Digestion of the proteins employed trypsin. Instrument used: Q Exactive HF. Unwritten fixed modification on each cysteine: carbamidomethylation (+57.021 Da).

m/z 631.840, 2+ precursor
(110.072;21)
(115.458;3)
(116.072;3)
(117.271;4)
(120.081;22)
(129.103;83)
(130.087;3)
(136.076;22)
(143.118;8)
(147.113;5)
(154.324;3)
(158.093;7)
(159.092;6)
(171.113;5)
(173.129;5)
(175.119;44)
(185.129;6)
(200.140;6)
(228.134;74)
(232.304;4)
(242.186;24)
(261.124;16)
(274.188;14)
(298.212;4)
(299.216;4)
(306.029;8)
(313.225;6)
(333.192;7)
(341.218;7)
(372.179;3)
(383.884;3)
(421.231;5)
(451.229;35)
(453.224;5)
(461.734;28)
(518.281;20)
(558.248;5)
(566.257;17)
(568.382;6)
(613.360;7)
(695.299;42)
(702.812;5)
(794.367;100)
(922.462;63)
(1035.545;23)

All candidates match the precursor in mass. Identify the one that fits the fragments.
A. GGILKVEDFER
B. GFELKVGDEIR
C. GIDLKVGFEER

A

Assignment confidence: very strong
Peak identities: imm F at 120.081, GI-CO internal at 143.118, y(1)-NH3+ at 158.093, GI internal at 171.113, y(1)+ at 175.119, a(3)+ at 200.140, b(3)+ at 228.134, LK internal at 242.186, a(4)+ at 313.225, b(4)+ at 341.218, y(3)+ at 451.229, y(7)-NH3++ at 453.224, y(7)++ at 461.734, y(8)++ at 518.281, y(4)+ at 566.257, b(6)+ at 568.382, y(5)+ at 695.299, y(6)+ at 794.367, y(7)+ at 922.462, y(8)+ at 1035.545